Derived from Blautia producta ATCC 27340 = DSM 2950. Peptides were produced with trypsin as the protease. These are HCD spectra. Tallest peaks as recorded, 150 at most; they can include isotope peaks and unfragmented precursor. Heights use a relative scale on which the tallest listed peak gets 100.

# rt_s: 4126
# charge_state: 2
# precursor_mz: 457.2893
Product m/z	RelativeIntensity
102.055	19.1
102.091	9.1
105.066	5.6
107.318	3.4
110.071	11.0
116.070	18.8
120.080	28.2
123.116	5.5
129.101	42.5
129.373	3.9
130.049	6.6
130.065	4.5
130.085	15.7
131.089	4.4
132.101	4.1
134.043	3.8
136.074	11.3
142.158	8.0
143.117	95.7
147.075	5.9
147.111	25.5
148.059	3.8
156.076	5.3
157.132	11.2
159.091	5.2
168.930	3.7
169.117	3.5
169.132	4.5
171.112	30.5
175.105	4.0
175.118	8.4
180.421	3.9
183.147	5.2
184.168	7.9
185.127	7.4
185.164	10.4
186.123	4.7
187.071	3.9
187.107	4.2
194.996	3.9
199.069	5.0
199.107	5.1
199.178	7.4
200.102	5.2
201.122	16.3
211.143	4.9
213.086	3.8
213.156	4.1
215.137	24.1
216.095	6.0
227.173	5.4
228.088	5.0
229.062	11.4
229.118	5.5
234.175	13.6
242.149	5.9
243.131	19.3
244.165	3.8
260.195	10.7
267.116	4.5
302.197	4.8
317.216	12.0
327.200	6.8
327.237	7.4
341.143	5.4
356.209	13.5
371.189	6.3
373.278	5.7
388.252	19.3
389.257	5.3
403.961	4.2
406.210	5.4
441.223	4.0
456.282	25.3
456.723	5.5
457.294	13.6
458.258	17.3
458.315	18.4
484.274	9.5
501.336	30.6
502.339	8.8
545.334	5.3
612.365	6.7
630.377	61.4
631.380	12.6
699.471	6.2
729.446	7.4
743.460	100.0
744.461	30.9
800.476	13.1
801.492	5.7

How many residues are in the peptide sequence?
A total of 9 residues.

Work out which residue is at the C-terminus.
The residue is lysine (K).

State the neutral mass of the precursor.
Take the m/z, subtract 1.00728, multiply what remains by 2, and you get 912.564 Da.

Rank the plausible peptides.
AVIELAGIK
Estimated confidence: 99%
Also possible: none in contention

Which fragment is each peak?
immonium E: 102.055
y1-H2O: 129.101
y1-NH3: 130.085
y1-NH3 iso1: 131.089
a2: 143.117
y1: 147.111
int(LA-CO): 157.132
b2: 171.112
int(LA): 185.127
int(VI-CO): 185.164
int(VI): 213.156
int(IE-CO): 215.137
int(LAG): 242.149
int(IE): 243.131
y2: 260.195
y3: 317.216
int(ELAG): 371.189
y4: 388.252
y4 iso1: 389.257
y5: 501.336
y5 iso1: 502.339
y6-H2O: 612.365
y6: 630.377
y6 iso1: 631.380
y7: 743.460
y7 iso1: 744.461

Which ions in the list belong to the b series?
b2.